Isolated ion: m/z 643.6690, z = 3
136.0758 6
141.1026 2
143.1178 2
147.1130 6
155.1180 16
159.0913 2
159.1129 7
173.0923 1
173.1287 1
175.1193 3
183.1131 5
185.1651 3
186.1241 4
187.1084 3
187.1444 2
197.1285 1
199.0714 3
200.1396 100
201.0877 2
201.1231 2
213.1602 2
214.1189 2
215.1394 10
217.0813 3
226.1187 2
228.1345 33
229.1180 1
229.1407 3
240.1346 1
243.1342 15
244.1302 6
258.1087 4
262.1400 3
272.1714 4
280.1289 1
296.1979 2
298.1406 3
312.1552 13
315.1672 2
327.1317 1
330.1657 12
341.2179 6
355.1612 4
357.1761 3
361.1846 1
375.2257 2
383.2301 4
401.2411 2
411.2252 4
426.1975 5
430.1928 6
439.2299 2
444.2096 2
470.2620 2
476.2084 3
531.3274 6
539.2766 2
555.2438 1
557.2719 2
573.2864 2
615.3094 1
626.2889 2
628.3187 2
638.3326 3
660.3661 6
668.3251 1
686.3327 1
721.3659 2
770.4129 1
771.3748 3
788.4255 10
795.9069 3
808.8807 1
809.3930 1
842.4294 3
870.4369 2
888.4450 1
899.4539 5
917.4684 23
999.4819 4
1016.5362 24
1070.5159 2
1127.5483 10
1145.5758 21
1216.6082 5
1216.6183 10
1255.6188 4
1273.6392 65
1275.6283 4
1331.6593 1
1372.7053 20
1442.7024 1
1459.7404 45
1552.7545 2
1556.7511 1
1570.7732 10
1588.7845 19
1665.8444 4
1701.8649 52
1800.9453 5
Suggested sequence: [Carbamidomethyl]-AVLESVGAEVEQERLDK, 0.85
Mods: carbamidomethylation on the N-terminus
Elemental formula: C81H137N23O31
Intensity explained: 79%
Bonds covered: 16 of 16
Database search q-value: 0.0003
Order taken from the database: none
Explained peaks: a2 200.1396 | y11 1273.6392 | y15 1701.8649 | y13 1459.7404 | b2 228.1345 | y8 1016.5362 | y7 917.4684 | y9 1145.5758 | y12 1372.7053 | y14 1588.7845 | int(LE) 243.1342 | int(LES-H2O) 312.1552 | int(LES) 330.1657 | y6 788.4255 | y10 1216.6183 | y14-H2O 1570.7732 | int(LE-CO) 215.1394 | int(SV-CO) 159.1129 | y5 660.3661 | y4 531.3274 | y2-H2O 244.1302 | b3 341.2179 | y1 147.1130 | y7-H2O 899.4539 | y16 1800.9453 | y11-H2O 1255.6188 | int(EQ) 258.1087 | y2 262.1400 | int(SV) 187.1084 | int(ES) 217.0813 | int(VL-CO) 185.1651 | int(ES-H2O) 199.0714 | int(VEQ) 357.1761 | b2+i 229.1407 | y15-H2O^2 842.4294 | b5-H2O 539.2766 | y3 375.2257 | int(AE) 201.0877 | int(EV-CO) 201.1231 | int(VL) 213.1602 | int(SVGA) 315.1672 | y13-H2O^2 721.3659 | b4 470.2620 | y11-H2O^2 628.3187 | y13-NH3 1442.7024 | int(AE-CO) 173.0923 | y6-H2O 770.4129 | int(EV) 229.1180

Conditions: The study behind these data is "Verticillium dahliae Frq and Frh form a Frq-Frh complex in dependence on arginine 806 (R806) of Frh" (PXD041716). The sample comes from Verticillium dahliae JR2. Experimental condition: strain: JR2; material: mycelium; medium: simulated xylem medium; time: 2 days; extract: GFP pull-down eluate. The sample was digested using trypsin. MS used: Q Exactive HF. Processing: isotope clusters collapsed and converted to charge 1; other peaks left as measured.